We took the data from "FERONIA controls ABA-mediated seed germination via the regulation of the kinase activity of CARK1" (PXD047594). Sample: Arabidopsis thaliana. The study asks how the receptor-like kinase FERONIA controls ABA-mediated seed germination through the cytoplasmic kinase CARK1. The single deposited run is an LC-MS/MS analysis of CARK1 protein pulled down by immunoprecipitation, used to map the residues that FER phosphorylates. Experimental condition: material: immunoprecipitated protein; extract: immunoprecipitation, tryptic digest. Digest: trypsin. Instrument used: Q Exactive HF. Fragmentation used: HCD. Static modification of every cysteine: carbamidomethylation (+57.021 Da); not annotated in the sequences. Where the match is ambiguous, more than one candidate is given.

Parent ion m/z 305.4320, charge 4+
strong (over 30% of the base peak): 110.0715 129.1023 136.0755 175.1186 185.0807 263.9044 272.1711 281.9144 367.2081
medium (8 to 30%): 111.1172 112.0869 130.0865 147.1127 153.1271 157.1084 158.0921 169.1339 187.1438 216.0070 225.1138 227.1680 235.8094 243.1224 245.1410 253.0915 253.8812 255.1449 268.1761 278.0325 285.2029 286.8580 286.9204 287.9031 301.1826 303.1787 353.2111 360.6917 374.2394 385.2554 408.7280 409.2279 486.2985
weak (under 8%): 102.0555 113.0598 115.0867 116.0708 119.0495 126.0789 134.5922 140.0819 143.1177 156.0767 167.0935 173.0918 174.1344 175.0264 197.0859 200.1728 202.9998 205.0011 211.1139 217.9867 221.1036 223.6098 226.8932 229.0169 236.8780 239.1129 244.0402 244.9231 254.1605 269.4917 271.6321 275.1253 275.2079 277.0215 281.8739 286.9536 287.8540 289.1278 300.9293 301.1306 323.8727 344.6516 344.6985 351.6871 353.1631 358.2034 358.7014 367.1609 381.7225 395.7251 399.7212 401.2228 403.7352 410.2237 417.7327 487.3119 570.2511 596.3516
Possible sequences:
* RKPVDHTLPR [99%]
Modified residues: none; Chemical formula: C53H91N19O14; Theoretical neutral mass: 1217.6993 Da; Bonds covered: 6 of 9; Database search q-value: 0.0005; Cleavage: one end was not made by the enzyme
Ion assignments:
| m/z | ion |
|---|---|
| 110.0715 | immonium H |
| 112.0869 | immonium R-NH3 |
| 134.5922 | b2-NH3++ |
| 157.1084 | y1-H2O |
| 158.0921 | y1-NH3 |
| 175.1186 | y1 |
| 245.1410 | b6+++ |
| 254.1605 | y2-H2O |
| 255.1449 | y2-NH3 |
| 268.1761 | b2-NH3 |
| 272.1711 | y2 |
| 285.2029 | b2 |
| 300.9293 | prec-H2O++++ |
| 303.1787 | y5-H2O++ |
| 358.2034 | b6-H2O++ |
| 360.6917 | y6-H2O++ |
| 367.2081 | b6++ |
| 385.2554 | y3 |
| 408.7280 | b7-H2O++ |
| 410.2237 | y7-H2O++ |
| 417.7327 | b7++ |
| 486.2985 | y4 |
| 596.3516 | b5 |